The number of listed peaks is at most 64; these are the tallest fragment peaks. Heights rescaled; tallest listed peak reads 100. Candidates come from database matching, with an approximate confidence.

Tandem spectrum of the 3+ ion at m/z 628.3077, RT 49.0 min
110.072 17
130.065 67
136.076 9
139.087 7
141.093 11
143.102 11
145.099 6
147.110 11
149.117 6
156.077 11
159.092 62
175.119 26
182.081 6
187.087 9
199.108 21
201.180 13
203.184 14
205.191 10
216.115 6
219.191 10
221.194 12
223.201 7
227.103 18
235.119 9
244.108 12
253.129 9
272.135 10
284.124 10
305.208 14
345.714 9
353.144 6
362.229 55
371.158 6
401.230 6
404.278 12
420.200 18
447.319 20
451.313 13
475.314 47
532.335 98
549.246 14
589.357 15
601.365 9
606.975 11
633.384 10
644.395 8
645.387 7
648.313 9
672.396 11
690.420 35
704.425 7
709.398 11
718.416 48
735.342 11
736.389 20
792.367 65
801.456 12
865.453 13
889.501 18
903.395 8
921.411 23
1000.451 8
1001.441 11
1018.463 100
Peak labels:
175.119 → y1 +R
420.200 → y3 +MN
549.246 → y4 +E
648.313 → y5 +V
735.342 → y6 +S
792.367 → y7 +G
921.411 → y8 +E
1018.463 → y9 +P
362.229 → b1 +(itraq8)-G
475.314 → b2 +I
532.335 → b3 +G
718.416 → b4 +W
865.453 → b5 +M(ox)
272.135 → y2-NH3
903.395 → y8-H2O
1000.451 → y9-H2O
1001.441 → y9-NH3
801.456 → b5-CH4SO
447.319 → a2
690.420 → a4
606.975 → prec-CH4SO^3
199.108 → int. PE-CO
216.115 → int. GW-CO
227.103 → int. PE
244.108 → int. GW
284.124 → int. PEG
371.158 → int. PEGS
159.092 → W immonium
Candidates: {"(itraq8)-GIGWM(ox)PEGSVEMNR": "99%"}
PTMs: an iTRAQ 8-plex tag on the N-terminus and oxidation on M5 | Formula: C73[13C]7H127N22[15N]O25S2 | Intensity explained: 64% | Residues the ladder does not order: M12-N13

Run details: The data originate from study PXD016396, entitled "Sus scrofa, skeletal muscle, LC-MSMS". Taxon: Sus scrofa domesticus. The sample: run type: fraction series; strain: Duroc x Landrace x Large White crossbred; material: longissimus dorsi skeletal muscle; multiplexed diets: control (1.31% lysine), lysine deficiency (0.83% lysine), lysine rescue, pooled reference; fraction: 14. Digestion: trypsin. These are HCD spectra acquired on Orbitrap Fusion.